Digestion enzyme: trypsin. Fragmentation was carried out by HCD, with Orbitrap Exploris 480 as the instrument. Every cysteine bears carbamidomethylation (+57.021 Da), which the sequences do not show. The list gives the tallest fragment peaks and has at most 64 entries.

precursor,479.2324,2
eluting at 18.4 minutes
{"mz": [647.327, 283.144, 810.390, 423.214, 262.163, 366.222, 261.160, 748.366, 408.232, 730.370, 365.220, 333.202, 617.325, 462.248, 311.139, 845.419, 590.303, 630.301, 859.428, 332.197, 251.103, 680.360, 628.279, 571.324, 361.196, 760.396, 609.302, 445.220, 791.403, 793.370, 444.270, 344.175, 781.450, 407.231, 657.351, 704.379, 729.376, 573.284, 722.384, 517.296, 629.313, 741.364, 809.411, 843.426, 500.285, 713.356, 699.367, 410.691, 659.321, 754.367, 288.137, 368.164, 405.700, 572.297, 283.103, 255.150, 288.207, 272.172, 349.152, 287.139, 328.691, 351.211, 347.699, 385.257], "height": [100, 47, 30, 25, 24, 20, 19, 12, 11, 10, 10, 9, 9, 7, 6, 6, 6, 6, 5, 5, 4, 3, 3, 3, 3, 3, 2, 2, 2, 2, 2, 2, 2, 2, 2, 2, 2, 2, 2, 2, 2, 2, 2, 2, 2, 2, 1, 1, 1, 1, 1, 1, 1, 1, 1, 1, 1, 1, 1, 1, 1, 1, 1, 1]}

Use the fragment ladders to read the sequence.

Charge 2+ and m/z 479.2324 put the neutral mass of the precursor at 956.450 Da.

y series, read from the C-terminus, beginning at water plus a proton (19.018):
y2 361.196: +342.178 = perhaps R + W (order unknown)
y3 462.248: +101.052 = T
y4 590.303: +128.055 = Q
y5 647.327: +57.024 = G
y6 810.390: +163.063 = Y
Between the last y ion and the whole peptide (MH+): 147.07 = F

In the b series, reading runs from the N-terminus and begins at a proton (1.007):
b2 311.139: +310.132 = perhaps F + Y (order unknown)
b3 368.164: +57.025 = G

Together the steps give FYGQT[gap 342.178], with each open stretch written as its mass.

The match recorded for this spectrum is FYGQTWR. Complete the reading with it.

WR weighs 342.180, for the gap of 342.178.
Peptide mass: 956.450 Da (calculated).

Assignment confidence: almost certain, 99%
Peak identities:
m/z 283.144: a2+
m/z 287.139: y4-NH3++
m/z 288.137: int(TW)
m/z 311.139: b2+
m/z 344.175: y2-NH3+
m/z 349.152: int(YGQ)
m/z 361.196: y2+
m/z 368.164: b3+
m/z 405.700: y6++
m/z 445.220: y3-NH3+
m/z 462.248: y3+
m/z 572.297: y4-H2O+
m/z 573.284: y4-NH3+
m/z 590.303: y4+
m/z 629.313: y5-H2O+
m/z 630.301: y5-NH3+
m/z 647.327: y5+
m/z 793.370: y6-NH3+
m/z 810.390: y6+